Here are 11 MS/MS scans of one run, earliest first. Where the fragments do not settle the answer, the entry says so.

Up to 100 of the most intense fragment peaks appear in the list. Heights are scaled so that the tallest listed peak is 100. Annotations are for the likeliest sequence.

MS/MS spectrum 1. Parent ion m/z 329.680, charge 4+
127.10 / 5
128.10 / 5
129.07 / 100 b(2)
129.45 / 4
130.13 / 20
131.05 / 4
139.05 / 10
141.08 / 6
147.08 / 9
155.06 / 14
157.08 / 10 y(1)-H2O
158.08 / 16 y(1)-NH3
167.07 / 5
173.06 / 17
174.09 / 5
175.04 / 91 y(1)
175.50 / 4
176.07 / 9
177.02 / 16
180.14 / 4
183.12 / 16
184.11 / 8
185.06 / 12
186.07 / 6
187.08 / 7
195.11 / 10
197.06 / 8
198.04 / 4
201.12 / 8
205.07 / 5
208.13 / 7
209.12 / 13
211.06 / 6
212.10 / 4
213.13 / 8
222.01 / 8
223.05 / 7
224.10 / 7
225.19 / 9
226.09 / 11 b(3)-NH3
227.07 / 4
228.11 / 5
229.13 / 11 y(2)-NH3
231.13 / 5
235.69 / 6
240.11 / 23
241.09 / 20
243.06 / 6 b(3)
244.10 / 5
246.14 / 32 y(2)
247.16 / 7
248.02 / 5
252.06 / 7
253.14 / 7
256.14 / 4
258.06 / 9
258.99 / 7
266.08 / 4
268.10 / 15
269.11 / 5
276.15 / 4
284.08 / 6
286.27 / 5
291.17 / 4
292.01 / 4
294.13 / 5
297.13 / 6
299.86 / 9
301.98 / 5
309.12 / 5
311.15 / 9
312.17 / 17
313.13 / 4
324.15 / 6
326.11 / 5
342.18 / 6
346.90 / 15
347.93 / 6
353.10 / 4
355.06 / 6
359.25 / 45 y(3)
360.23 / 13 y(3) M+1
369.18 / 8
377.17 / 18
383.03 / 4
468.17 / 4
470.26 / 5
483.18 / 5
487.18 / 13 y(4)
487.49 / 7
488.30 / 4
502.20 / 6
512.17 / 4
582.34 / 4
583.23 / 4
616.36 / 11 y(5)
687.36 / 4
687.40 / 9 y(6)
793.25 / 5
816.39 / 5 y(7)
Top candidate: GANKEEAEKLAR (99%)

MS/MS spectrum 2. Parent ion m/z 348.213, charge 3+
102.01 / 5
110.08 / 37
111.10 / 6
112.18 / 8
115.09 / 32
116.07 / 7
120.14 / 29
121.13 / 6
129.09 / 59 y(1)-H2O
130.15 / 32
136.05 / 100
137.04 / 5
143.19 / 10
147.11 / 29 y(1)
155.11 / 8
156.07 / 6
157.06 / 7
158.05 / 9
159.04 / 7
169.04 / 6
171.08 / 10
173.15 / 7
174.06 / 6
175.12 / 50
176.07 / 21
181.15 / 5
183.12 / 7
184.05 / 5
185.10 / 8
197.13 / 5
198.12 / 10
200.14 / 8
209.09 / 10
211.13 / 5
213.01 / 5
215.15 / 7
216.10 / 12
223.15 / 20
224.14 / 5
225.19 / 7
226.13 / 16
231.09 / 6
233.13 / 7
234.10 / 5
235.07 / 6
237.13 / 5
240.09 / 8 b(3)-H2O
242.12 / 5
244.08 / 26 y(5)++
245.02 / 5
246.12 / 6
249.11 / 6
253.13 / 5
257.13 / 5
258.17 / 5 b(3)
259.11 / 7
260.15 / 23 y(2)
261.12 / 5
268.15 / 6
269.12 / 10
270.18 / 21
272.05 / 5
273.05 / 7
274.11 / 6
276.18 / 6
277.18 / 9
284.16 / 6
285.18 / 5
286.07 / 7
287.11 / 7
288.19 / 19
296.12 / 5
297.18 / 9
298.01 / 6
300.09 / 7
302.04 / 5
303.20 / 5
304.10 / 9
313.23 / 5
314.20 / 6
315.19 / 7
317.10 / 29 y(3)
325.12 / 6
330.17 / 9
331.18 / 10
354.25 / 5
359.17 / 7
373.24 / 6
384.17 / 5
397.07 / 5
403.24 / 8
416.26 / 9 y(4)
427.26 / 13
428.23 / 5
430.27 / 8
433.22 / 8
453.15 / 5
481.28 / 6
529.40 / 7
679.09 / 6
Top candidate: GEAVAKAVGIK (75%) / SALIEGLALR (5%)
Another sequence also explains some of the peaks.

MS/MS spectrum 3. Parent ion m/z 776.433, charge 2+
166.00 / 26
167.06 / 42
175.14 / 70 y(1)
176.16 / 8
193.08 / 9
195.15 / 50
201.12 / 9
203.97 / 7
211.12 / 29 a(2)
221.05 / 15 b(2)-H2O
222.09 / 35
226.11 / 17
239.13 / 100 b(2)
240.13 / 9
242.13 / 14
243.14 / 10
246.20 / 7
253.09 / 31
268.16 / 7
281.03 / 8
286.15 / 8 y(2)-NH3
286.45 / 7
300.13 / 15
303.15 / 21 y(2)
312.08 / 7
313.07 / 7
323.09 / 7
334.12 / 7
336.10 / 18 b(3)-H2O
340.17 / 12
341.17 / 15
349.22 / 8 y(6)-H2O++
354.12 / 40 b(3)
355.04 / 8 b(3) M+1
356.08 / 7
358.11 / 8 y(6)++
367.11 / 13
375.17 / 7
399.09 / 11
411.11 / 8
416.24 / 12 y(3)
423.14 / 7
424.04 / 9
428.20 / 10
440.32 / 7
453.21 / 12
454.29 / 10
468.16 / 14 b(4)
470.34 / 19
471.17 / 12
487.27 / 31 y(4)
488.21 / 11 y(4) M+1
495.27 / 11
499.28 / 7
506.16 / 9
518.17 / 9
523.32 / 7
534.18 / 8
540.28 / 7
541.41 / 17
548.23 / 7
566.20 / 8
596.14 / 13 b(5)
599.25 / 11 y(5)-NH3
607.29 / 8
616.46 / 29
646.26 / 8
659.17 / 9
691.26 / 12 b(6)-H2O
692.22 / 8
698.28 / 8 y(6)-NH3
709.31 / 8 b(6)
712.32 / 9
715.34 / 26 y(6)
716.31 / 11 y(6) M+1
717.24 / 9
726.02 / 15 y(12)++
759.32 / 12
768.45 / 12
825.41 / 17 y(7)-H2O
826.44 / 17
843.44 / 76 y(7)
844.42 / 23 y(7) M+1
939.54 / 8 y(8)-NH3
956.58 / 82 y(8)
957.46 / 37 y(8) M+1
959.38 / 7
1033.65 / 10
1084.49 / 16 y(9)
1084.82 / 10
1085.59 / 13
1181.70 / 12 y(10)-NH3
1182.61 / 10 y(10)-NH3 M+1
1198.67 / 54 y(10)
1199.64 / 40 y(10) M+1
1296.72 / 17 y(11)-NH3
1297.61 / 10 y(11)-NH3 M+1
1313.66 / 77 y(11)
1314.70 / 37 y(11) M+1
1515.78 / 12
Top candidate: THDNKLQVEAIKR (99%)

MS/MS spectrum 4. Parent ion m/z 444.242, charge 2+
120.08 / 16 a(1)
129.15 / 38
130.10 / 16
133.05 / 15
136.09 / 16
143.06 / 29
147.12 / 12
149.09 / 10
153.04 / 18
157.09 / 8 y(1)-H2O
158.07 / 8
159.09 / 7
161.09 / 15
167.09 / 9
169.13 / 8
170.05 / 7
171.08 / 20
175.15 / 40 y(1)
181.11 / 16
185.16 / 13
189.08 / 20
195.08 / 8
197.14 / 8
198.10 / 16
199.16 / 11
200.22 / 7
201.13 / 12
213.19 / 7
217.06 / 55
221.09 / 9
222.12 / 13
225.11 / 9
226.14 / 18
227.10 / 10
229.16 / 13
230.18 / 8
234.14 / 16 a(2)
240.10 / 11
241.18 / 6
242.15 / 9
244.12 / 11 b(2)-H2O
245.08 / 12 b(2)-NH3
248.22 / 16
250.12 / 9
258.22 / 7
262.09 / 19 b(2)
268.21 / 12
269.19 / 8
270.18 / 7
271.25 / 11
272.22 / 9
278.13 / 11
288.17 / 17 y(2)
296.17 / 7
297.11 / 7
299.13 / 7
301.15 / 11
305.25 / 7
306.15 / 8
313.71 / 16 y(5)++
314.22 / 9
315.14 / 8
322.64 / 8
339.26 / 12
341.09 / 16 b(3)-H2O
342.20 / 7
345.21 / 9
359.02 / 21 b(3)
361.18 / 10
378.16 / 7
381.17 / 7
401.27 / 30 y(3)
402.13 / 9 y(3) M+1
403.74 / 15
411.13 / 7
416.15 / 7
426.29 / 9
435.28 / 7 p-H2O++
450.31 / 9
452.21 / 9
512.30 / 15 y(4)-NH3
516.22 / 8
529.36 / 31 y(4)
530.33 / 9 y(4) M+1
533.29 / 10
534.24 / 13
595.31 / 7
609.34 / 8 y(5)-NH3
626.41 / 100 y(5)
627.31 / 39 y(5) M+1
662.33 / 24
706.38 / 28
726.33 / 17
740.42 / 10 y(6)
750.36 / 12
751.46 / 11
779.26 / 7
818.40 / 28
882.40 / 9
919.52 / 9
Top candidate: M[Oxidation]NPQLLR (99%)

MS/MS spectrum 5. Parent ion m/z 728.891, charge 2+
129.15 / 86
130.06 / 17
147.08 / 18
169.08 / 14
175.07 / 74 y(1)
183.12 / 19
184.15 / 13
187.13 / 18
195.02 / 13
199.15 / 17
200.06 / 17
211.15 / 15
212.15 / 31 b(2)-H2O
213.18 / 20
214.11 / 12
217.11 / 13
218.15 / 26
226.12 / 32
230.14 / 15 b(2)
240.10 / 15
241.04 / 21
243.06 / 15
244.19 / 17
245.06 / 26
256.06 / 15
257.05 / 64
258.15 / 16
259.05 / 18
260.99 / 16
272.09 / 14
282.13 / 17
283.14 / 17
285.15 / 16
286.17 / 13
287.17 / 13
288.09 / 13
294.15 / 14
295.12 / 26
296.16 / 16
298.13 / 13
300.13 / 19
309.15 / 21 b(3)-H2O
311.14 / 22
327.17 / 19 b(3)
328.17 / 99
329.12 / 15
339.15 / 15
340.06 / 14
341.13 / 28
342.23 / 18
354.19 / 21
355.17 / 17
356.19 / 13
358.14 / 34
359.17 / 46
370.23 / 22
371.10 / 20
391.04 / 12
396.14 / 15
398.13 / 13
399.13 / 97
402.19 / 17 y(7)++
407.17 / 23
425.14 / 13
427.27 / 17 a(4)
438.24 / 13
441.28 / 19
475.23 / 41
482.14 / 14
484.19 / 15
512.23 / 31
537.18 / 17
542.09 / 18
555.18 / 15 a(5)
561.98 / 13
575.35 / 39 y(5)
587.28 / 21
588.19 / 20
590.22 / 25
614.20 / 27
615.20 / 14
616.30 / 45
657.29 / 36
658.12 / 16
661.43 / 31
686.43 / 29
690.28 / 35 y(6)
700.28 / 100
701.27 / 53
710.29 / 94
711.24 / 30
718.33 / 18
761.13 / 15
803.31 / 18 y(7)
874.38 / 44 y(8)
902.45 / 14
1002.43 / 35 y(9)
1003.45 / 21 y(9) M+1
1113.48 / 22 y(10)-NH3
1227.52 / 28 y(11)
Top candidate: KTPQQALDTAVER (99%)

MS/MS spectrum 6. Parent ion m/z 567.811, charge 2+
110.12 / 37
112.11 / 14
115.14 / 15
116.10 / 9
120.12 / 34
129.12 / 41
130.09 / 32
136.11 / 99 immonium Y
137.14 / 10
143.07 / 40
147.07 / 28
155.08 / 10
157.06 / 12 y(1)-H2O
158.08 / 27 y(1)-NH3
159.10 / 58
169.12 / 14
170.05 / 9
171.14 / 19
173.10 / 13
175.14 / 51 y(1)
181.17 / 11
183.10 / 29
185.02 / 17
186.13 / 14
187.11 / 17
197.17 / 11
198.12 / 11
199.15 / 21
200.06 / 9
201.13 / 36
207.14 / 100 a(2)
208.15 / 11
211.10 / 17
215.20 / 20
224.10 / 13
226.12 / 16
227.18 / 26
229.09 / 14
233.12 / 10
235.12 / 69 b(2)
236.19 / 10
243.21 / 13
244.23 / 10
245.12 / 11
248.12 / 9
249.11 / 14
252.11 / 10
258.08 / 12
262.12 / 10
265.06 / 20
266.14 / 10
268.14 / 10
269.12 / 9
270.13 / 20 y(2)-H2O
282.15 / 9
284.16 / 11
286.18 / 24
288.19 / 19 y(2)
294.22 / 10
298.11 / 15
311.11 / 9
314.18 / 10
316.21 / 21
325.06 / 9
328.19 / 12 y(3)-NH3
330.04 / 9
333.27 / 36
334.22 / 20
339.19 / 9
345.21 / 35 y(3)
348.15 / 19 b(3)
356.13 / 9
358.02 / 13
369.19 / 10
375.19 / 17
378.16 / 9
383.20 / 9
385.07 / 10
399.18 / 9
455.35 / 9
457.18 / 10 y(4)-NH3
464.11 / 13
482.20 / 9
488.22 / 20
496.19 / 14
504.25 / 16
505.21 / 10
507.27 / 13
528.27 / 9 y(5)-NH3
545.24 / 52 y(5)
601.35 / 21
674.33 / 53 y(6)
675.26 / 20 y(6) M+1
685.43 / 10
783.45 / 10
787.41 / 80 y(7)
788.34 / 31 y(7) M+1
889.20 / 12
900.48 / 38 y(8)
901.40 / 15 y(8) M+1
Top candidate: AYILEAEGIR (99%)

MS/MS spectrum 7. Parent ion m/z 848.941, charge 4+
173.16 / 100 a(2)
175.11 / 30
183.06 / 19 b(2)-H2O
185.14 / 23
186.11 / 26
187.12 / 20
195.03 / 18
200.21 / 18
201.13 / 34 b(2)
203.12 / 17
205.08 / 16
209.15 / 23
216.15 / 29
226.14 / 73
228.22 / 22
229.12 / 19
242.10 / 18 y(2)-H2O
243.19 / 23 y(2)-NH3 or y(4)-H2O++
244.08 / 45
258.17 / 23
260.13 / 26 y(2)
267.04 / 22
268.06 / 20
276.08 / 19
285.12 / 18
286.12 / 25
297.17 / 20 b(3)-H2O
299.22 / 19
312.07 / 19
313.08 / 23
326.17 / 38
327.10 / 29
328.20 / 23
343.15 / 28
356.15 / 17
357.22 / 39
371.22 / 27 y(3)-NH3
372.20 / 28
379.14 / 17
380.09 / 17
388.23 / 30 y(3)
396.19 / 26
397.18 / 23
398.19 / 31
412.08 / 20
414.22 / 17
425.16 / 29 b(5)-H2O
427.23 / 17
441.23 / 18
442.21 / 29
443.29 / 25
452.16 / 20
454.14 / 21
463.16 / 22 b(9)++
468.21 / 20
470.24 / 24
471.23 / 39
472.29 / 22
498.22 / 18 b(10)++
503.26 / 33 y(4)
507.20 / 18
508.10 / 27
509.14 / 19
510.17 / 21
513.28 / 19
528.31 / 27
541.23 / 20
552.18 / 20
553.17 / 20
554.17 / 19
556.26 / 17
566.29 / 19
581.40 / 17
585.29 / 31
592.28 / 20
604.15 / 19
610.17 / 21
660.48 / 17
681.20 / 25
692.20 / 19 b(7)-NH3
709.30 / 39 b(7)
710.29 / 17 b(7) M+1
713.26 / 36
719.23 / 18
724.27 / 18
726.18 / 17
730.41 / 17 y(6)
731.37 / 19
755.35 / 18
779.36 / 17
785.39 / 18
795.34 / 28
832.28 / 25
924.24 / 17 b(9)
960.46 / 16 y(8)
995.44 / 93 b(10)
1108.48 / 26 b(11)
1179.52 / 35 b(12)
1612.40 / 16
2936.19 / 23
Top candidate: TVNAGHETNALAVANKQVDVATNNTENLDKLK (90%)

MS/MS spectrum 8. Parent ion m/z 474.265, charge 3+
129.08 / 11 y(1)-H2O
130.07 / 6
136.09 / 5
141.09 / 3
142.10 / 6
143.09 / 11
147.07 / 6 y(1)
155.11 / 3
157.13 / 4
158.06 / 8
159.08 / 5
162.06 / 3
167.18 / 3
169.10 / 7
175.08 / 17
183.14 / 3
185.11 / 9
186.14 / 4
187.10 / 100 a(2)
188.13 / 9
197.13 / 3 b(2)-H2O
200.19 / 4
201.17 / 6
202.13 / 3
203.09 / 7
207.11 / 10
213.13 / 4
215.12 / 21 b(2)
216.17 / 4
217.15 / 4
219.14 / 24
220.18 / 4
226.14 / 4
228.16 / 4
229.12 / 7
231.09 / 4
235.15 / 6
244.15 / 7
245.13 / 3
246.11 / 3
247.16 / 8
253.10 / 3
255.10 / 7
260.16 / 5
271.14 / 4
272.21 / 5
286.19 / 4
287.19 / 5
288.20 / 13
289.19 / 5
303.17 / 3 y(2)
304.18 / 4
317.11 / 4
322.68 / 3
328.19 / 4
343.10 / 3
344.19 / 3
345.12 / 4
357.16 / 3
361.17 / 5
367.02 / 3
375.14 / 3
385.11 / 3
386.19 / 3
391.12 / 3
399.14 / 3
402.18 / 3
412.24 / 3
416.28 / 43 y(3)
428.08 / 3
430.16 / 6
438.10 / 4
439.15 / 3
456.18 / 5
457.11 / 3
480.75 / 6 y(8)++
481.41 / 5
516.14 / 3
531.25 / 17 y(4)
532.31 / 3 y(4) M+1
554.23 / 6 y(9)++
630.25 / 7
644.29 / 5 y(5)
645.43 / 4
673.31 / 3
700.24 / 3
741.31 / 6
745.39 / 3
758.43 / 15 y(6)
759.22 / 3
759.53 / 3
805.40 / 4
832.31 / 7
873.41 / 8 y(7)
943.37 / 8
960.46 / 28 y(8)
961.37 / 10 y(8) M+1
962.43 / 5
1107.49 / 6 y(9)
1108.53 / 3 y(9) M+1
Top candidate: TLVFSDNLDLRK (99%)

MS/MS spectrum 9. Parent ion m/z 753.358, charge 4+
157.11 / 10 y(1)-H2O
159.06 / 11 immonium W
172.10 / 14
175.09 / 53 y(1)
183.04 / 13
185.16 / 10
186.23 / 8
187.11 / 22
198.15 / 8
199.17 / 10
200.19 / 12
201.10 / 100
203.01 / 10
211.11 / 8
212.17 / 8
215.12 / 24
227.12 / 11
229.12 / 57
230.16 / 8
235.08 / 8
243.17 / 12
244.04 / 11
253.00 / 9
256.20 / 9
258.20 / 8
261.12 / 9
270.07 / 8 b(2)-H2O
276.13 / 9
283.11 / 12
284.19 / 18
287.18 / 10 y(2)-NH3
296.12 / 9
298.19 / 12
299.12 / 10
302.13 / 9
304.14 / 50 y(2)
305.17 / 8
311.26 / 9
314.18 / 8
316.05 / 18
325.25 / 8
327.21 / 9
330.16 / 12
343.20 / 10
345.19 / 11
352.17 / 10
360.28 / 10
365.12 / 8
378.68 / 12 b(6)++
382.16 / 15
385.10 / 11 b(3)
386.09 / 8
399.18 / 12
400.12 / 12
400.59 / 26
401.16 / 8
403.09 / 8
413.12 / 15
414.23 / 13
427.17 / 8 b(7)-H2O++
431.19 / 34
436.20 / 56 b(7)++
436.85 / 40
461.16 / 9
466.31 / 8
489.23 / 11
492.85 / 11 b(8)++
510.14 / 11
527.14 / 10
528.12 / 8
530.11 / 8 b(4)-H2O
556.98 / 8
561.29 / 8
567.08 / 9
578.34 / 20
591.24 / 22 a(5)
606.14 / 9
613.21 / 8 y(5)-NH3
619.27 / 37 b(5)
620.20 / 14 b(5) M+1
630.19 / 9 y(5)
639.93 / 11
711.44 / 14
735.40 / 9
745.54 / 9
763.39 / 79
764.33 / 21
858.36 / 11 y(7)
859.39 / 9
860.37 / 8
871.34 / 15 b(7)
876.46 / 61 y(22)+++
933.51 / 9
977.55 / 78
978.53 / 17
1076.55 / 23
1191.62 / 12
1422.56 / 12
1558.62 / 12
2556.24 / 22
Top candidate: RMPYAHDISTLPPWDESRVENPDER (99%)

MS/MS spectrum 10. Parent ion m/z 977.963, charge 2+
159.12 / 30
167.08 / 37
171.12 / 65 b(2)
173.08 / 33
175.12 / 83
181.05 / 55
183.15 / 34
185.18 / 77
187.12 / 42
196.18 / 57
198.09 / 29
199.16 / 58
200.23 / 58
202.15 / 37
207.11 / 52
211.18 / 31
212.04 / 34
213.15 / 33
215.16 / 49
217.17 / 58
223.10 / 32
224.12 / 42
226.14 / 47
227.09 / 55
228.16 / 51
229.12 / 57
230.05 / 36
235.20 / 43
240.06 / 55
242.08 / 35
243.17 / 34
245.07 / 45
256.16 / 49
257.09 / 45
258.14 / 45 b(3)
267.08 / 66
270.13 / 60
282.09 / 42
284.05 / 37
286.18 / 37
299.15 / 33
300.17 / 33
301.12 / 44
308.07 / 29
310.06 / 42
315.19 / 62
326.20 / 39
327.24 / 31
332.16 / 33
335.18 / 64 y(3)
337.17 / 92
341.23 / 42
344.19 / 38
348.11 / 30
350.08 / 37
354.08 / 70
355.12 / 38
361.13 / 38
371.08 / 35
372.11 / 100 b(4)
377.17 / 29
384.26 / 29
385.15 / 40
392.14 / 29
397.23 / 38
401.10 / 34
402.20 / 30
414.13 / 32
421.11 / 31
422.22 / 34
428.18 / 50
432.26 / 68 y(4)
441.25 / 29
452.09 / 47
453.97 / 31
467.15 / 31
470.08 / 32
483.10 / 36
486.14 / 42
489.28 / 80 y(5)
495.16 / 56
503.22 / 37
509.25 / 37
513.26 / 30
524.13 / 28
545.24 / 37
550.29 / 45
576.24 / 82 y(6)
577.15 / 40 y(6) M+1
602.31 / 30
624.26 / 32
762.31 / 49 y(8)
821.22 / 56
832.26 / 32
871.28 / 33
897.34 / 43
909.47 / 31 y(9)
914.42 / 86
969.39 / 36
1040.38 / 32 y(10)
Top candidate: GISNLNNMAMFSVSGPGMK (99%)

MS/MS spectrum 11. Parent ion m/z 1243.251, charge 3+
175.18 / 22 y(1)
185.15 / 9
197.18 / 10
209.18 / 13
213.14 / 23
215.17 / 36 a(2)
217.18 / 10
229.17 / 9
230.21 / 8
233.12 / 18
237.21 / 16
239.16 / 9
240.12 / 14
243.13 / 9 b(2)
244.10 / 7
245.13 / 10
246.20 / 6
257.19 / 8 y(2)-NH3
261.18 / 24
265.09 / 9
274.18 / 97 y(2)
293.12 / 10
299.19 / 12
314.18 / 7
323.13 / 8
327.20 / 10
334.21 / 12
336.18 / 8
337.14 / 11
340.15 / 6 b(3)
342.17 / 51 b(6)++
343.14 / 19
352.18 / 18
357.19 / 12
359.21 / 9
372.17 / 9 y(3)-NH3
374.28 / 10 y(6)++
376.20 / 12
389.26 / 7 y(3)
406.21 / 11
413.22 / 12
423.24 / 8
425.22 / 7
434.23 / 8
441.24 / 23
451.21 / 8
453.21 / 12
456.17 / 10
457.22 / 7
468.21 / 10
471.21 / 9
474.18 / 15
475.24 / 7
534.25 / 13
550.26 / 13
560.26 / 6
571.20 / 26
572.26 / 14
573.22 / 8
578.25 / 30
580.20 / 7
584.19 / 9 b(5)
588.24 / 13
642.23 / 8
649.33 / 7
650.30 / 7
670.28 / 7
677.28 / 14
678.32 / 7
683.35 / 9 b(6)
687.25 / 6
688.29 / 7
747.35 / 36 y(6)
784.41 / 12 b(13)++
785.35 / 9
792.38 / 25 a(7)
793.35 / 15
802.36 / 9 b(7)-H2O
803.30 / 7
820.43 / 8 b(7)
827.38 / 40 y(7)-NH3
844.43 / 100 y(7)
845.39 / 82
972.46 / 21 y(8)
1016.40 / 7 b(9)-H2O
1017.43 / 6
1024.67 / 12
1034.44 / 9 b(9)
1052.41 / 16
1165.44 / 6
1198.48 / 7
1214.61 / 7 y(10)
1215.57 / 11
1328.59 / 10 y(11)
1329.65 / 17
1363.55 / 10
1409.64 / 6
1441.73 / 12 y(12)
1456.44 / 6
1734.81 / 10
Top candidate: EIPDEVHVDPYLC[Carbamidomethyl]TYYYEINNQKPPFNDVR (99%)

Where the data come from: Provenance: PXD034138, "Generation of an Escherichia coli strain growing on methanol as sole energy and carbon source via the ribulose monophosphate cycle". Taxonomy: Escherichia coli. Cell pellets were lysed in 8 M urea by sonication, then reduced (TCEP), alkylated (iodoacetamide) and digested with trypsin. Peptides were desalted on C18 and analysed by nanoLC (M-Class, C18) on an Orbitrap Fusion Lumos. Conditions of this sample: material: cells. The sample was digested using trypsin. Instrument: Orbitrap Fusion Lumos. Fragment tolerance: 0.5 m/z.